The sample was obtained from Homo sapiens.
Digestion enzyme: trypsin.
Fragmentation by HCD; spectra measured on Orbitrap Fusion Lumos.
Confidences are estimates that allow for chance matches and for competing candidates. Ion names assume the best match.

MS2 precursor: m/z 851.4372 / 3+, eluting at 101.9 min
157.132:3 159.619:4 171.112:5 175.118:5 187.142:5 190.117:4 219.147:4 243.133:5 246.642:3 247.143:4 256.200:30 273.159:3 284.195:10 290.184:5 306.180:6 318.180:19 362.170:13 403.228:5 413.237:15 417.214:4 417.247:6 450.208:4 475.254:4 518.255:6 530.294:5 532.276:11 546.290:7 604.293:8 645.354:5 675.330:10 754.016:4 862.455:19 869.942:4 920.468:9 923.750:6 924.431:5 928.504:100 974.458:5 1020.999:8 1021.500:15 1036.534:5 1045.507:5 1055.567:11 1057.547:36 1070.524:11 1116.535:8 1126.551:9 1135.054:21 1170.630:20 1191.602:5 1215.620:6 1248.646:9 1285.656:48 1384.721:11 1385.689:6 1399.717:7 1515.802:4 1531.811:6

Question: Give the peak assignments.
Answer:
| m/z | ion |
|---|---|
| 171.112 | b_1 |
| 175.118 | y_1 |
| 256.200 | a_2 |
| 284.195 | b_2 |
| 413.237 | b_3 |
| 862.455 | y_16(2+) |
| 974.458 | y_8 |
| 1020.999 | y_19(2+) |
| 1021.500 | y_19(2+) 13C |
| 1045.507 | y_9 |
| 1070.524 | y_20(2+) |
| 1116.535 | y_10 |
| 1126.551 | y_21-17(2+) |
| 1135.054 | y_21(2+) |
| 1191.602 | y_22(2+) |
| 1215.620 | y_11 |
| 1248.646 | b_11-18 |
| 1399.717 | y_13 |

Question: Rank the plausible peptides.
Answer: (+57.02)-LLEVSDDPQVLAVAAHDVGEYVR [85%]; or anything else [15%]

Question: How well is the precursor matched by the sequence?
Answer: The error is -0.8 ppm, given a calculated m/z of 851.4379.